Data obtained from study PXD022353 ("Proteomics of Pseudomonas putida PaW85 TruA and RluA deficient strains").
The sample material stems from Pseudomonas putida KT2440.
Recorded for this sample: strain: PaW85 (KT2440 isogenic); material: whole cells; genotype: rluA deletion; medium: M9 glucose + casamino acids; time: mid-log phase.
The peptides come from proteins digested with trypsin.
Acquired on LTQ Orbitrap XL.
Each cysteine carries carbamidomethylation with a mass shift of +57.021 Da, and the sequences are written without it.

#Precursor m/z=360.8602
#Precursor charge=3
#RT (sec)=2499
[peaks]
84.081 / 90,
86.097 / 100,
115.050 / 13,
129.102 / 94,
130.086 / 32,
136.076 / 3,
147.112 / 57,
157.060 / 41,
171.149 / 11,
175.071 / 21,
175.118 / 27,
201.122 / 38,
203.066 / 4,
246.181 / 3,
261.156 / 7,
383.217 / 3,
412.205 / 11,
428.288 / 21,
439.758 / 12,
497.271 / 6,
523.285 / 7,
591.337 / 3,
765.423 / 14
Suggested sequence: SDINNKYVK, 98%
Molecular formula: C47H77N13O16; Backbone bonds with an ion: 5 of 8; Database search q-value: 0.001; Protein match: Outer-membrane porin D (oprQ, Q88R66); Protein's organism: Pseudomonas putida; Observed mass: 1079.559 Da; Stretches of unproven order: N4-Y7
Ion assignments: 147.112 (y1+ +K) | 246.181 (y2+ +V) | 765.423 (y6+) | 383.217 (y6++) | 439.758 (y7++ +I) | 497.271 (y8++ +D) | 203.066 (b2+ +SD) | 129.102 (y1-H2O+) | 130.086 (y1-NH3+) | 175.071 (a2+) | 84.081 (immonium K-NH3) | 86.097 (immonium L/I) | 136.076 (immonium Y)